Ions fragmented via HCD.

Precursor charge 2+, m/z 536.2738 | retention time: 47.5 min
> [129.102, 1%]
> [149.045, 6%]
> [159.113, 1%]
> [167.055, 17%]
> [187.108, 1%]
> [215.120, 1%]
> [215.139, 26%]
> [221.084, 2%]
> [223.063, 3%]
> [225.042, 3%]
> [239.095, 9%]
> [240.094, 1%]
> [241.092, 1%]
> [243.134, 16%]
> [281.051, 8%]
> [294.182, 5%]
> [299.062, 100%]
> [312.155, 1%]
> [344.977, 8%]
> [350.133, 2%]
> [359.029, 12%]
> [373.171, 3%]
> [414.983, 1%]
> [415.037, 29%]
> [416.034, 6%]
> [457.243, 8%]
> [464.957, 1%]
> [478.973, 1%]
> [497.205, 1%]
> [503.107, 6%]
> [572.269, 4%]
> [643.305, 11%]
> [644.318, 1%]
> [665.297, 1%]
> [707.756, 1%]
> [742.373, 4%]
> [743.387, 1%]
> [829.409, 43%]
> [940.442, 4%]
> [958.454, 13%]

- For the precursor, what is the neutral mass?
  1070.533 Da. Working: subtract the proton mass 1.00728 from the m/z, then multiply by 2.

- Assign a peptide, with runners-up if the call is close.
  IESVADYFK - very high, 99%

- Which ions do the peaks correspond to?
  y1-H2O at 129.102 | a2 at 215.139 | b2 at 243.134 | y2 at 294.182 | b3-H2O at 312.155 | int. ADY at 350.133 | int. SVAD at 373.171 | y3 at 457.243 | int. ADYF at 497.205 | y4 at 572.269 | y5 at 643.305 | y6 at 742.373 | y7 at 829.409 | y8-H2O at 940.442 | y8 at 958.454

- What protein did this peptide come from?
  RNA-binding protein FUS (FUS, P35637), residues 298 to 306.

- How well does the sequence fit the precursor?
  Calculated m/z: 536.2715; error: +4.3 ppm.

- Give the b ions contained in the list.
  b2.